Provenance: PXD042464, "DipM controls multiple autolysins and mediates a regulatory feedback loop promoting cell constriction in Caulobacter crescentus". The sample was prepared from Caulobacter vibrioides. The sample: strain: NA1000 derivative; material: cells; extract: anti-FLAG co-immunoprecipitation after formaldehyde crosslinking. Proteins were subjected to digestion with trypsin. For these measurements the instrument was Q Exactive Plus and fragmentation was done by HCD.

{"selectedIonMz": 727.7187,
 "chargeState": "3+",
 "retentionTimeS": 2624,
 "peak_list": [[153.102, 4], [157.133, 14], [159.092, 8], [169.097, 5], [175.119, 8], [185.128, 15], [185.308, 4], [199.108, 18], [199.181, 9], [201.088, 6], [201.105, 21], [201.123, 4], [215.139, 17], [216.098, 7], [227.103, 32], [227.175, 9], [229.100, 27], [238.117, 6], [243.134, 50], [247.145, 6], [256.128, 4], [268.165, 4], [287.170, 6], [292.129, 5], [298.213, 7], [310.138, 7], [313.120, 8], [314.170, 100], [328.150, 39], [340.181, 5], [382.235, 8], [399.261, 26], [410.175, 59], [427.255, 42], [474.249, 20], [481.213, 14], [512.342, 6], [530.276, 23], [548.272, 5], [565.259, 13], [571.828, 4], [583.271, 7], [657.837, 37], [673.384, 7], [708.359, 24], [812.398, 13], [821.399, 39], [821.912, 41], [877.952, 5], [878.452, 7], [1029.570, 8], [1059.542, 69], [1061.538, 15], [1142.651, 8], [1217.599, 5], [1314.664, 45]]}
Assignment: LEAILPETPSAPASMAKPAMR - 0.99
PTMs: none | Monoisotopic mass: 2180.1333 Da | Intensity explained: 67% | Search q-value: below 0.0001 | Taxon: Caulobacter vibrioides
Marked peaks: 157.133 = int. AI-CO; 169.097 = int. AP; 175.119 = y1; 185.128 = int. AI; 199.108 = int. TP; 199.181 = int. IL-CO; 201.088 = int. EA; 215.139 = a2; 227.103 = int. PE; 227.175 = int. IL; 238.117 = int. PSA-H2O; 243.134 = b2; 256.128 = int. PSA; 298.213 = int. AIL; 310.138 = int. PET-H2O; 314.170 = b3; 328.150 = int. PET; 399.261 = a4; 427.255 = b4; 474.249 = y4; 530.276 = y10++; 583.271 = int. PETPSA; 657.837 = y13++; 673.384 = y6; 708.359 = y14++; 812.398 = y16-H2O++; 877.952 = y17++; 878.452 = y17++ iso1; 1059.542 = y10; 1314.664 = y13